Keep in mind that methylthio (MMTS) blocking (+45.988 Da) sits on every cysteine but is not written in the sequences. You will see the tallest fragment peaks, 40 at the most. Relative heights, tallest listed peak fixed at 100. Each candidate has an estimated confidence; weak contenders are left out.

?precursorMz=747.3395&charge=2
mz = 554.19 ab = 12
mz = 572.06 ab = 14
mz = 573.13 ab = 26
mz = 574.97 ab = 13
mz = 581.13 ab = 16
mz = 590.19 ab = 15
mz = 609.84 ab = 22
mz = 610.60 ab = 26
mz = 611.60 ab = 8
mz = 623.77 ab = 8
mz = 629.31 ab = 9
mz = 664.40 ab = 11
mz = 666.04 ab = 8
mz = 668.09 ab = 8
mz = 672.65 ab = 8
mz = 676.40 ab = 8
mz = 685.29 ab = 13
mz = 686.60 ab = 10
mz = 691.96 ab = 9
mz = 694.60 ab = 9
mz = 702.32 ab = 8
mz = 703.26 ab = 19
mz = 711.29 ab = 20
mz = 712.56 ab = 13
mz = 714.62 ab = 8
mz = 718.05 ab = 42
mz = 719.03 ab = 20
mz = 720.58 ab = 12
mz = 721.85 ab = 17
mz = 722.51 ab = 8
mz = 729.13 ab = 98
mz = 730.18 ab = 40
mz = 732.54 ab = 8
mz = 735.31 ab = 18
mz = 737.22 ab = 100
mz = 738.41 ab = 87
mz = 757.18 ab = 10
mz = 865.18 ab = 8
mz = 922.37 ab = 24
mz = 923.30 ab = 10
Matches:
1. ASGQDLGQPGSCLSK [0.90]
Modified residues: only the fixed ones
Precursor error: -0.4 ppm
Intensity explained: 23%
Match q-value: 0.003
Order taken from the database: A1-L6, P9-K15
Fragment ions: 737.22 y7 | 865.18 y8 | 922.37 y9 | 572.06 b6 | 629.31 b7 | 757.18 b8 | 554.19 b6-H2O | 923.30 y9 iso1

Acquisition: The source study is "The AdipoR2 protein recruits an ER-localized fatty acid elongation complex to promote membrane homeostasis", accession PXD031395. Species listed for the study: Caenorhabditis elegans and Homo sapiens. Sample conditions: material: whole worms; genotype: HA::PAQR-2 (endogenous tag); extract: anti-HA immunoprecipitate; method: Orbitrap Fusion, CID ion trap. Proteins were proteolysed with trypsin. The experiment used CID for fragmentation. MS2 resolution: low (0.5 m/z tolerance).